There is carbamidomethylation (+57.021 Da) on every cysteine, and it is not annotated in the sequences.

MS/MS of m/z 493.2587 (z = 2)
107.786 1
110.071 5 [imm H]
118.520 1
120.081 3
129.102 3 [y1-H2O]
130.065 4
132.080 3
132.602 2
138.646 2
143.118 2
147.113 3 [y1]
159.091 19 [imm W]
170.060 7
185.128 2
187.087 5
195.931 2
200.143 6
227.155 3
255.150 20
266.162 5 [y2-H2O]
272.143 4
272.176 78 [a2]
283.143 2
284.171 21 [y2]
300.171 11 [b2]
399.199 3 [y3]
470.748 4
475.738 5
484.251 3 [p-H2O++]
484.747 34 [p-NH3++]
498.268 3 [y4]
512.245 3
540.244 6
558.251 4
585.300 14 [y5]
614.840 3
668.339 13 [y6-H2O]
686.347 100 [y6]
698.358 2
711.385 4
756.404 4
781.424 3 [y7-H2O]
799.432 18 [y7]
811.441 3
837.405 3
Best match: WITSVDHK (0.99)
Chemical formula: C45H68N12O13
Monoisotopic mass: 984.5029 Da
Cleavages seen: 7 of 7
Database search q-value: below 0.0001
Organism: Ferrimicrobium acidiphilum
Precursor neutral mass: 984.503 Da

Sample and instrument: Sample organism: Ferrimicrobium acidiphilum DSM 19497. Sample conditions: strain: DSM 19497; material: cells. Digestion enzyme: trypsin. Instrument and fragmentation method: Orbitrap Fusion, HCD.